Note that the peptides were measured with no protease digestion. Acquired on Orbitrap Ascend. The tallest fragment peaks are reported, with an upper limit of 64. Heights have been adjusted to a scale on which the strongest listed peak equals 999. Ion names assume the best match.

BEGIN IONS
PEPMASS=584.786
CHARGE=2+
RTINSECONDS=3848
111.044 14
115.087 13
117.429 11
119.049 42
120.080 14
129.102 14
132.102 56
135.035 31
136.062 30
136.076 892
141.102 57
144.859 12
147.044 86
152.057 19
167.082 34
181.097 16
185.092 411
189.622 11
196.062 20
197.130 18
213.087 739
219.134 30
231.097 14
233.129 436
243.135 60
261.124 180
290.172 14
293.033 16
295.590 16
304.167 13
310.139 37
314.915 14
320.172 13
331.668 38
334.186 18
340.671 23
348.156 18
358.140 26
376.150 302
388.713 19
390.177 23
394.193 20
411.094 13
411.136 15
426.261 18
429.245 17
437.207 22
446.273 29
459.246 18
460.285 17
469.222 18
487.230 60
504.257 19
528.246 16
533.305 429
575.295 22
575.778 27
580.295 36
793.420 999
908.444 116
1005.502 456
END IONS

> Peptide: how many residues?
The peptide has 10 residues.

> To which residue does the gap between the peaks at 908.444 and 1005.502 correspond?
Here the gap is 97.058, a match for proline (P) with its residue mass of 97.053.

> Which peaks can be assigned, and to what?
{"y7": 793.420, "imm(Y)": 136.076, "internal-PD": 213.087, "y9": 1005.502, "a2": 233.129, "y5": 533.305, "internal-PD-CO": 185.092, "b3": 376.150, "b2": 261.124, "y8": 908.444, "y1": 132.102, "internal-PDP": 310.139, "y2": 219.134, "y4": 446.273, "p-H2O++": 575.778, "b3-H2O": 358.140, "internal-PYSRA": 575.295, "internal-PYSR": 504.257, "a3": 348.156, "y4-NH3": 429.245, "y3": 290.172}

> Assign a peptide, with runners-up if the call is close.
YPDPYSRASL
Confidence: high

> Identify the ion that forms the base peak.
That peak, m/z 793.420, is y7: the last 7 residues (PYSRASL), charge 1+.

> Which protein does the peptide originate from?
Epiplakin (EPPK1, P58107), residues 1327 to 1336.